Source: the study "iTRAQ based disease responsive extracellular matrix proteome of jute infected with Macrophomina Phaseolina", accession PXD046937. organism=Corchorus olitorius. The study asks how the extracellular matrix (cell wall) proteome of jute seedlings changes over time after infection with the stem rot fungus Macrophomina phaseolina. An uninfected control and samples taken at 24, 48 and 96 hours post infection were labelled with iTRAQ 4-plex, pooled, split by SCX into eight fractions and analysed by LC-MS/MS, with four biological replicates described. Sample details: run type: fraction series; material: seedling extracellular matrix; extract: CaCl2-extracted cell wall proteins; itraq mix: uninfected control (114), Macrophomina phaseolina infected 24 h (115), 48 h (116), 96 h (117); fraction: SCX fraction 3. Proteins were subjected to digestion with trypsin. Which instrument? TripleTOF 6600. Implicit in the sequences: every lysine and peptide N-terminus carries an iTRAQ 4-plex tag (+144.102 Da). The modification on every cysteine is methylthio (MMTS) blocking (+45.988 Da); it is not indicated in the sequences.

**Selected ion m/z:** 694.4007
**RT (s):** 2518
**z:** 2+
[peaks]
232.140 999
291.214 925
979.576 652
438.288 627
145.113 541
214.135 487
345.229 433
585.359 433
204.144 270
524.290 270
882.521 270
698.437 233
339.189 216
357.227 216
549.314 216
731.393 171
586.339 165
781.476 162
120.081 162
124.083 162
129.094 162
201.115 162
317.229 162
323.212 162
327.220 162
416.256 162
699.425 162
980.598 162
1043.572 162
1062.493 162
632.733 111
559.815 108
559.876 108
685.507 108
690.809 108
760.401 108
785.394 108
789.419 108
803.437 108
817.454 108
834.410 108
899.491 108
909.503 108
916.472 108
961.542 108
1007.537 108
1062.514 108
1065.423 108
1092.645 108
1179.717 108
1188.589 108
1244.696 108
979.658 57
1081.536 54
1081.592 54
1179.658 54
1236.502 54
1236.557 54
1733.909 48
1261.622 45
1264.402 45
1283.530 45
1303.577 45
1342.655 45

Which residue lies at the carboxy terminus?
Residue: lysine (K).

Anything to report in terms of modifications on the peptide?
Yes, specifically oxidation on M5.

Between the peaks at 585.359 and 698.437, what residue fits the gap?
The peaks are 113.078 apart, matching leucine or isoleucine (L/I) with residue mass 113.084.

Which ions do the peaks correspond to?
232.140 b1 | 291.214 y1 | 979.576 y7-CH4SO | 438.288 y2 | 345.229 b2 | 585.359 y3 | 204.144 a1 | 882.521 y6-CH4SO | 698.437 y4 | 781.476 y5-CH4SO | 120.081 imm(F) | 317.229 a2 | 327.220 b2-H2O | 1043.572 y7 | 803.437 b6

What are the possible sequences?
1. SIPTM[+15.9949]LFFK (confidence 99%)

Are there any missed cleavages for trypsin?
Zero.